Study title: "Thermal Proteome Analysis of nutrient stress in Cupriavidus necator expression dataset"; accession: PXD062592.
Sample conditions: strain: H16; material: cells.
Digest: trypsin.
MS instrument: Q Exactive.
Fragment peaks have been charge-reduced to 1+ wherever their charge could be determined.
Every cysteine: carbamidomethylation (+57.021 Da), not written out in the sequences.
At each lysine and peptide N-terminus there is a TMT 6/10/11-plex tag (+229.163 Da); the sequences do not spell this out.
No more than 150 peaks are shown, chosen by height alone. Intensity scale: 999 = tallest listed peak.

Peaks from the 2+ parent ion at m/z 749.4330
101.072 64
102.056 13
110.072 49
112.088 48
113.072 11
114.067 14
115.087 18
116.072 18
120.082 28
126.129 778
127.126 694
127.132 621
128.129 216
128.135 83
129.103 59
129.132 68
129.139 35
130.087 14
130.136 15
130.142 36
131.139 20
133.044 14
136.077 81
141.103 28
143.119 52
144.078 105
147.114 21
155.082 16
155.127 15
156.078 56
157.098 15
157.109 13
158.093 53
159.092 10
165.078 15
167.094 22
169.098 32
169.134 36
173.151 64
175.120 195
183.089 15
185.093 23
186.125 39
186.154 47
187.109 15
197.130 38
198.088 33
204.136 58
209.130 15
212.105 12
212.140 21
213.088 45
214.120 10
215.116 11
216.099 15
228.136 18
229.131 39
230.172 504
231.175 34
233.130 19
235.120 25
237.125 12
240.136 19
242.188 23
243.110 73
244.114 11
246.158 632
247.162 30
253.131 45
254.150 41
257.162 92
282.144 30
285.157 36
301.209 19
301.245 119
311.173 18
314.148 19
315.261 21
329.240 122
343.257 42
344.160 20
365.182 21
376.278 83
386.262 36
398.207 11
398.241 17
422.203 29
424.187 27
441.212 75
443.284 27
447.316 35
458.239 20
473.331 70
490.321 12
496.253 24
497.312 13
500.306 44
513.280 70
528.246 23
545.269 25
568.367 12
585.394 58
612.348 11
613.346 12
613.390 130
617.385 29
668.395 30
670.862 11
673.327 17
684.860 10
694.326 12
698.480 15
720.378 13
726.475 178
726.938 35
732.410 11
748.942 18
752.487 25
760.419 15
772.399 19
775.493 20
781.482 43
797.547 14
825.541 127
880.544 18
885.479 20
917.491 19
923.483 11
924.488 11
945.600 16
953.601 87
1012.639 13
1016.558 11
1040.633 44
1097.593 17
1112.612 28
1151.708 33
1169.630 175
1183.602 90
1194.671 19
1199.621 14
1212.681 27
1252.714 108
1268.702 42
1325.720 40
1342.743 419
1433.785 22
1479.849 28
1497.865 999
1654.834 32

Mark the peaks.
175.12 y1; 246.16 y2; 458.24 y4; 545.27 y5; 673.33 y6; 772.40 y7; 885.48 y8; 1112.61 y11; 1169.63 y12; 329.24 b1; 386.26 b2; 443.28 b3; 500.31 b4; 613.39 b5; 726.48 b6; 825.54 b7; 953.60 b8; 1040.63 b9; 1252.71 b11; 157.11 y1-H2O; 158.09 y1-NH3; 229.13 y2-NH3; 344.16 y3-NH3; 441.21 y4-NH3; 528.25 y5-NH3; 301.25 a1; 585.39 a5; 698.48 a6; 797.55 a7; 1012.64 a9; 1497.87 p; 228.14 internal-GGL; 285.16 internal-GGGL; 101.07 Imm-Q; 112.09 Imm-R-NH3; 230.17 whole tag; 126.13 tag reporter; 127.13 tag reporter; 127.13 tag reporter; 128.13 tag reporter; 128.14 tag reporter; 129.13 tag reporter; 129.14 tag reporter; 130.14 tag reporter; 130.14 tag reporter; 131.14 tag reporter; 231.18 whole tag isotope; 247.16 y2 isotope

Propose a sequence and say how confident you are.
VGGGLLVQSPDAR
Confidence: firm, 99%

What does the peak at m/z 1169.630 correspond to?
Peak at m/z 1169.630, assigned y12: the last 12 residues (GGGLLVQSPDAR), charge 1+.

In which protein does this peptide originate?
Bifunctional purine biosynthesis protein PurH (purH, Q0KEC0), residues 377 to 389.

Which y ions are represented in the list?
y1, y2, y4, y5, y6, y7, y8, y11 and y12.